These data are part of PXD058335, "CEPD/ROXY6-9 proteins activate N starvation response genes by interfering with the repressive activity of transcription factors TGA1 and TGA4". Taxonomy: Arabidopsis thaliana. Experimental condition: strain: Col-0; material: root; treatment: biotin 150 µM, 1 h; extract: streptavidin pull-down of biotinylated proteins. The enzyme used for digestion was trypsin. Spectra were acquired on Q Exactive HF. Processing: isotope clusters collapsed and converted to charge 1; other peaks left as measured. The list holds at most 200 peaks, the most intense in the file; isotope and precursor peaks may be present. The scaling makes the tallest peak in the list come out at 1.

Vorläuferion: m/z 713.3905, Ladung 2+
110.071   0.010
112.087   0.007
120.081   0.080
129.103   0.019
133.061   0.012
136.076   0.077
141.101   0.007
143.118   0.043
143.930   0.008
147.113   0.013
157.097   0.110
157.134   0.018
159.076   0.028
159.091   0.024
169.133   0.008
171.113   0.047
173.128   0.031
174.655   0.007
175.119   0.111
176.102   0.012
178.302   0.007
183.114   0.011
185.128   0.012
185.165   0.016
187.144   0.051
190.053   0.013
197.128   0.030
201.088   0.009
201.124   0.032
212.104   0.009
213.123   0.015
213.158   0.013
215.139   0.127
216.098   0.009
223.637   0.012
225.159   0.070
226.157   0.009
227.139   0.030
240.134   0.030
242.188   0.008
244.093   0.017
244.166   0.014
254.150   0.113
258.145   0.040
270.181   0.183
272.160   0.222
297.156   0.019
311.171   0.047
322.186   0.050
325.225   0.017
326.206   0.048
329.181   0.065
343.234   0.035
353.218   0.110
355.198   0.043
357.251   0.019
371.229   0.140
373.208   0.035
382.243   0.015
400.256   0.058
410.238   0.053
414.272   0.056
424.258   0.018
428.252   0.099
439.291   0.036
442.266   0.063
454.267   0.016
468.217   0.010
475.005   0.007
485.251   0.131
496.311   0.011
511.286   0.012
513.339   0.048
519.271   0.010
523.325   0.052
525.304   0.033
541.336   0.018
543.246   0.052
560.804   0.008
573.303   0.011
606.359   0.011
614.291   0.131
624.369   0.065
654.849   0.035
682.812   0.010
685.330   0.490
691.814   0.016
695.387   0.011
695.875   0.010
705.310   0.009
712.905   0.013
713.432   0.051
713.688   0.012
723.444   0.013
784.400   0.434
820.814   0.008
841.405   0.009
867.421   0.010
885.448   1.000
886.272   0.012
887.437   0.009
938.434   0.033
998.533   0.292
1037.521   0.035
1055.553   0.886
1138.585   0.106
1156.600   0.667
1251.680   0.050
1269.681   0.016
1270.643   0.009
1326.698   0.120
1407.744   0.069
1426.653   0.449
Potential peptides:
1) VGLTGLTVAEYFR: near certain
Mods: none
Elemental formula: C66H104N16O19
Theoretical neutral mass: 1424.7664 Da
Precursor mass error: +0.1 ppm
Matched intensity: 78%
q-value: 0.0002
Explained peaks:
m/z 175.119: y(1)
m/z 322.186: y(2)
m/z 485.251: y(3)
m/z 614.291: y(4)
m/z 685.330: y(5)
m/z 784.400: y(6)
m/z 885.448: y(7)
m/z 998.533: y(8)
m/z 1055.553: y(9)
m/z 1156.600: y(10)
m/z 1269.681: y(11)
m/z 1326.698: y(12)
m/z 157.097: b(2)
m/z 270.181: b(3)
m/z 371.229: b(4)
m/z 428.252: b(5)
m/z 541.336: b(6)
m/z 519.271: y(9)-H2O²⁺
m/z 1138.585: y(10)-H2O
m/z 654.849: y(12)-H2O²⁺
m/z 353.218: b(4)-H2O
m/z 410.238: b(5)-H2O
m/z 523.325: b(6)-H2O
m/z 624.369: b(7)-H2O
m/z 723.444: b(8)-H2O
m/z 129.103: a(2)
m/z 242.188: a(3)
m/z 343.234: a(4)
m/z 400.256: a(5)
m/z 513.339: a(6)
m/z 143.118: int GL-CO
m/z 159.076: int TG
m/z 171.113: int GL
m/z 173.128: int TV-CO
m/z 183.114: int TV-H2O
m/z 187.144: int LT-CO
m/z 197.128: int LT-H2O
m/z 201.088: int AE
m/z 201.124: int TV
m/z 215.139: int LT
m/z 254.150: int GLT-H2O
m/z 272.160: int GLT
m/z 329.181: int GLTG
m/z 373.208: int TGLT
m/z 112.087: Imm-R-NH3
m/z 120.081: Imm-F
m/z 136.076: Imm-Y